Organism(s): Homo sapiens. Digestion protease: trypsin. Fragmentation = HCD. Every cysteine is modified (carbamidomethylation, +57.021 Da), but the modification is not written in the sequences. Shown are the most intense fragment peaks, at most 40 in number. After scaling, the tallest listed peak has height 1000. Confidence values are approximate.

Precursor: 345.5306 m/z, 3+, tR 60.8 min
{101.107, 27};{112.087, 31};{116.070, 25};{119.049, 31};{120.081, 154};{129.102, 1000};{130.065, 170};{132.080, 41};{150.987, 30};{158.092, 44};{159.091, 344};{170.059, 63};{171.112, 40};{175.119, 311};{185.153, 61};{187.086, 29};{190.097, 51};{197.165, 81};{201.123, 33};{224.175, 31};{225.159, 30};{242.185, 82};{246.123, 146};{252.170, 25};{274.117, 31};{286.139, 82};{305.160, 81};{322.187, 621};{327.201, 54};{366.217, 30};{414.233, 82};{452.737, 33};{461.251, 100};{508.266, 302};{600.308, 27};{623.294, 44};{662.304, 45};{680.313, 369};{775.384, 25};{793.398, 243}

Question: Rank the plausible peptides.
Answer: LKLGDWFR
Probability correct: 99%

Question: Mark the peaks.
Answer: 322.187: y2 | 680.313: y5 | 159.091: imm W | 175.119: y1 | 508.266: y3 | 793.398: y6 | 120.081: imm F | 246.123: y3-NH3++ | 461.251: y7++ | 286.139: int LGD | 414.233: int KLGD | 242.185: b2 | 305.160: y2-NH3 | 662.304: y5-H2O | 158.092: y1-NH3 | 623.294: y4 | 171.112: int LG | 452.737: y7-NH3++ | 112.087: imm R-NH3 | 224.175: b2-H2O | 225.159: b2-NH3 | 101.107: imm K | 775.384: y6-H2O

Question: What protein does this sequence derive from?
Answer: WD repeat-containing protein 35 (WDR35, Q9P2L0), residues 775 to 782.

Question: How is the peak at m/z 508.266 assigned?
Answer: Ion: y3. m/z: 508.266. Corresponds to the last 3 residues (WFR), charge 1+.